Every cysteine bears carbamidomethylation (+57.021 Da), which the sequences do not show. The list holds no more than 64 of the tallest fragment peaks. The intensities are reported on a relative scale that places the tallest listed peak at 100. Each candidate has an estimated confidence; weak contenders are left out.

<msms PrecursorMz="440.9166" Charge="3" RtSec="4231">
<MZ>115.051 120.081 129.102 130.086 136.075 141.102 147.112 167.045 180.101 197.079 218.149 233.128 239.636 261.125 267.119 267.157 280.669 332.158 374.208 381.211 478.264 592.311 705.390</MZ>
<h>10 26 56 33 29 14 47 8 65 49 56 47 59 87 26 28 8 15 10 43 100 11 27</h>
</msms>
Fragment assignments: 129.10: y1-H2O; 130.09: y1-NH3; 136.08: immonium Y; 147.11: y1; 218.15: y2; 233.13: a2; 239.64: y4++; 261.13: b2; 332.16: int PYA; 374.21: b3; 381.21: y3; 478.26: y4; 592.31: y5; 705.39: y6
Ranking: {"IM(ox)LK(gg)LNPYAK": "99%"}
Molecular formula: C60H101N15O16S; Explained intensity: 73%; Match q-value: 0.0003; Taxon: Homo sapiens; Observed mass: 1319.728 Da; Residues whose order the peaks leave open: I1-M2

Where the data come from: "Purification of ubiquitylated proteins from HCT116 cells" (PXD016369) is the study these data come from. Material from Homo sapiens was analysed. The sample: strain: HCT116; material: cells; health: colon carcinoma; treatment: untreated; dose: 0 M; time: 0 min; extract: di-Gly peptide enrichment of TUBE-captured ubiquitylated proteins. The protease here was trypsin. Run on Q Exactive.